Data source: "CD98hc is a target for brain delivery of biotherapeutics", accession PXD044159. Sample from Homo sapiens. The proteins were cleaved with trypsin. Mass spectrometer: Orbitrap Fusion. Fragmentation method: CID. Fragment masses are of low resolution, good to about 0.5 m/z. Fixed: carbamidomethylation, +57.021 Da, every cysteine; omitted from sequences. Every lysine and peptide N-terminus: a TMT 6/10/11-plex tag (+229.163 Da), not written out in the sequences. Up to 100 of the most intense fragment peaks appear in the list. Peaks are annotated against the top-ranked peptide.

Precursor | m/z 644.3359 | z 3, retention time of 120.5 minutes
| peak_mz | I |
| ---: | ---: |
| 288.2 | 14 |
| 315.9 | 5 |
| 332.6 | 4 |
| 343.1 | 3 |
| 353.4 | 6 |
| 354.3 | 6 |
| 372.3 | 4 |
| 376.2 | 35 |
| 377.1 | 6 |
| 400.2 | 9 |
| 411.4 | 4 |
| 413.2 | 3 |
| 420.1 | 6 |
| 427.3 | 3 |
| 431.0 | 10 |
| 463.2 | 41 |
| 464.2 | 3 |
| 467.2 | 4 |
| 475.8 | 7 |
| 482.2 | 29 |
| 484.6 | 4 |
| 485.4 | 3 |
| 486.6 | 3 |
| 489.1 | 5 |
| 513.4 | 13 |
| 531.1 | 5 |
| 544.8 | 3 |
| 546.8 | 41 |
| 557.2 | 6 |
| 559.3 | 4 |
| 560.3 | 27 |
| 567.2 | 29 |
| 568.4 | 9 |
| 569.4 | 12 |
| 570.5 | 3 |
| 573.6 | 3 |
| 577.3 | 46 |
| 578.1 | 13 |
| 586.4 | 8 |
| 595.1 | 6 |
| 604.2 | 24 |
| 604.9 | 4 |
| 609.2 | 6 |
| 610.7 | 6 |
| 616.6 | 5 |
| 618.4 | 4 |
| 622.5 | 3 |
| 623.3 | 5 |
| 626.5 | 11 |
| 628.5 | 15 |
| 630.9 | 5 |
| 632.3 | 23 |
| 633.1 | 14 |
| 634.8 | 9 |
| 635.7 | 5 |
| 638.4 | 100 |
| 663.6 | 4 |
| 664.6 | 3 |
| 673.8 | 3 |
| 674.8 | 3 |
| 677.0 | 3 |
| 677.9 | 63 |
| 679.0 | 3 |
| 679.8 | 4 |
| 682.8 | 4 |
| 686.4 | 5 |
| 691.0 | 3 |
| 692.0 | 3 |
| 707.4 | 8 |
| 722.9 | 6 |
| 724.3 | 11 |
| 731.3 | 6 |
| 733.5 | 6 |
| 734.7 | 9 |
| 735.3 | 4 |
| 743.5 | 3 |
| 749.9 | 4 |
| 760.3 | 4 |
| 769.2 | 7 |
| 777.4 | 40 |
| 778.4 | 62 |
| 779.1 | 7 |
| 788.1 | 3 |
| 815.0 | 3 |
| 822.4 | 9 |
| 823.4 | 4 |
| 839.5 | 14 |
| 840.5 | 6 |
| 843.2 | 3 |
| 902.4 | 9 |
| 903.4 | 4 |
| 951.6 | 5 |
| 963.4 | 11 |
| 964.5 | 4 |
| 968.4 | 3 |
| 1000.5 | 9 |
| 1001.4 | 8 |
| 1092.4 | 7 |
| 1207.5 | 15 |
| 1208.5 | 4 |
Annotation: y1 = 376.2, y2 = 463.2, y3 = 577.3, y4 = 724.3, y5 = 839.5, y6 = 968.4, y8²⁺ = 634.8, y9²⁺ = 682.8, b3 = 567.2, b5 = 777.4, b6 = 963.4, b6²⁺ = 482.2, b7 = 1092.4, b7²⁺ = 546.8, b8 = 1207.5, b8²⁺ = 604.2, b9²⁺ = 677.9, b10²⁺ = 734.7, b11²⁺ = 778.4, y3-H2O = 559.3, y3-NH3 = 560.3, y4-NH3 = 707.4, y5-NH3 = 822.4, parent-H2O³⁺ = 638.4, y1 isotope = 377.1, y2 isotope = 464.2, b3 isotope = 568.4, y3 isotope = 578.1, y5-NH3 isotope = 823.4, y5 isotope = 840.5, b6 isotope = 964.5, b8 isotope = 1208.5
Proposed peptides:
  SSYPIWEDFNSK, probability 0.99
Modified residues: only the fixed ones | Elemental formula: C84[13C]8H133N17[15N]2O26 | Error: -1.0 ppm | Cleavages seen: 9 of 11 | Neutral mass: 1929.986 Da